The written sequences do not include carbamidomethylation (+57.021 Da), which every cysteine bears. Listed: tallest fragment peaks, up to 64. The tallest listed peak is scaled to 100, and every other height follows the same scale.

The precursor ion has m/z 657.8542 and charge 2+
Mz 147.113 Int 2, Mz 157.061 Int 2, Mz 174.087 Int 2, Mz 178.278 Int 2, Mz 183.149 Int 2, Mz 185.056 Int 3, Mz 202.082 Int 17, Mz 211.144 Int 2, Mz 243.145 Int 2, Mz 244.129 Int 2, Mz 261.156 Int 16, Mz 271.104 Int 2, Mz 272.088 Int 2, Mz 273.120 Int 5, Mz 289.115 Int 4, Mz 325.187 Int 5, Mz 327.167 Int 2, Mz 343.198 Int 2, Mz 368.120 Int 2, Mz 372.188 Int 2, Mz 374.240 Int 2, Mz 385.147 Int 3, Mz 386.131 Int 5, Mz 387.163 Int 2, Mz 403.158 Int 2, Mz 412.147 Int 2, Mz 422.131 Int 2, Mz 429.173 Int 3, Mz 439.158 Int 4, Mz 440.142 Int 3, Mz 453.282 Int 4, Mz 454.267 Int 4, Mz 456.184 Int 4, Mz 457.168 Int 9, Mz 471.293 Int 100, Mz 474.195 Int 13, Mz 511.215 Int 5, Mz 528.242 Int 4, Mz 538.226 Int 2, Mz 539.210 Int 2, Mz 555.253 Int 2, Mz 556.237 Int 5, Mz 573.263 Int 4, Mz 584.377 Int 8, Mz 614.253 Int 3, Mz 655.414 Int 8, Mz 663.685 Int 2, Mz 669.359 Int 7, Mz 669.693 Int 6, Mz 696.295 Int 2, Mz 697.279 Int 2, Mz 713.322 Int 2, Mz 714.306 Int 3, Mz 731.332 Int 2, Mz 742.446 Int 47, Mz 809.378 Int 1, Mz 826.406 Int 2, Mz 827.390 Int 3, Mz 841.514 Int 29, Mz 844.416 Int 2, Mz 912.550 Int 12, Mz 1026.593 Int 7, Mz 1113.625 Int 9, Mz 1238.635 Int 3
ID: SNSNAVSAIPINK, 99%
Mods: none
Molecular formula: C55H95N17O20
Theoretical neutral mass: 1313.6939 Da
Error: -0.1 ppm
Observed mass: 1313.694 Da
Order not shown by the fragments: S1-N2
Peak annotations: 147.11 = y1; 261.16 = y2; 374.24 = y3; 471.29 = y4; 584.38 = y5; 655.41 = y6; 742.45 = y7; 841.51 = y8; 912.55 = y9; 1026.59 = y10; 1113.63 = y11; 202.08 = b2; 289.12 = b3; 403.16 = b4; 474.20 = b5; 573.26 = b6; 731.33 = b8; 844.42 = b9; 243.15 = y2-H2O; 244.13 = y2-NH3; 453.28 = y4-H2O; 454.27 = y4-NH3; 185.06 = b2-NH3; 271.10 = b3-H2O; 272.09 = b3-NH3; 385.15 = b4-H2O; 386.13 = b4-NH3; 456.18 = b5-H2O; 457.17 = b5-NH3; 555.25 = b6-H2O; 556.24 = b6-NH3; 713.32 = b8-H2O; 714.31 = b8-NH3; 826.41 = b9-H2O; 827.39 = b9-NH3; 174.09 = a2; 183.15 = int(IP-CO); 211.14 = int(IP); 273.12 = int(SNA); 325.19 = int(PIN); 372.19 = int(SNAV); 387.16 = int(NSNA)

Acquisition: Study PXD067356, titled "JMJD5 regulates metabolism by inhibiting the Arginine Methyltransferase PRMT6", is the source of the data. Species listed for the study: Homo sapiens and Mus musculus. Conditions of this sample: genotype: JMJD5 catalytically dead mutant. Proteolysis: trypsin. Instrument: Orbitrap Fusion Lumos, HCD.